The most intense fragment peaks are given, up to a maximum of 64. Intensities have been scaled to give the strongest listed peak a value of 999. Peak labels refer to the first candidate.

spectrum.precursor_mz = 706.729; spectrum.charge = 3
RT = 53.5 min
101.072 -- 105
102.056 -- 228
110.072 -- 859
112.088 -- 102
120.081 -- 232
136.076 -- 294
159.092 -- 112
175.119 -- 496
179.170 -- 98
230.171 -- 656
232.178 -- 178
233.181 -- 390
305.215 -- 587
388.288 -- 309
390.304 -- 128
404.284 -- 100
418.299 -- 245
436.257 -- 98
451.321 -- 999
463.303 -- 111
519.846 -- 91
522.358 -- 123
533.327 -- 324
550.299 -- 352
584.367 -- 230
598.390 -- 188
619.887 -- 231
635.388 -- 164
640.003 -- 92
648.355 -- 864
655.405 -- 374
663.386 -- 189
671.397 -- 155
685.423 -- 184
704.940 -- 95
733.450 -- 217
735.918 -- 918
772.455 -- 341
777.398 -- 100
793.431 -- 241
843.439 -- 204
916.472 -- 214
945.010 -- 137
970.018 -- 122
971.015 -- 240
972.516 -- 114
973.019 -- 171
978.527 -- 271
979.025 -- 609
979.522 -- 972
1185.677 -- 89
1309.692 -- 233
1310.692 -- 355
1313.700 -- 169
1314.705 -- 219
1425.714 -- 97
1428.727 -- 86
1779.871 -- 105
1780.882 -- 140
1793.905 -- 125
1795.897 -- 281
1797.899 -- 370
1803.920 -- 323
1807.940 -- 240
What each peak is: y1 = 451.321 | y10 2+ = 735.918 | b3 = 648.355 | intact tag = 305.215 | y4 = 772.455 | b2 = 533.327 | b1 = 418.299 | y11 2+ = 793.431 | F immonium = 120.081 | E immonium = 102.056 | b5-NH3 = 916.472 | y2 = 598.390 | y3 = 685.423 | y9 2+ = 671.397 | a1 = 390.304 | R-NH3 immonium = 112.088 | b4 = 777.398 | y8 = 1185.677
Peptide: [TMTpro]-LDDERVNSLSSFK[TMTpro]
Match probability: 0.99
Share of listed intensity explained: 35%
Cleavages seen: 9 of 12
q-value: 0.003
Organism: Mus musculus
Neutral mass: 2117.165 Da

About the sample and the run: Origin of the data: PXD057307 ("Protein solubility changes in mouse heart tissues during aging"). Sample species: Mus musculus. Conditions of this sample: material: heart tissue; fraction: 40. The digesting enzyme was trypsin. MS/MS on Q Exactive HF, fragmentation by HCD.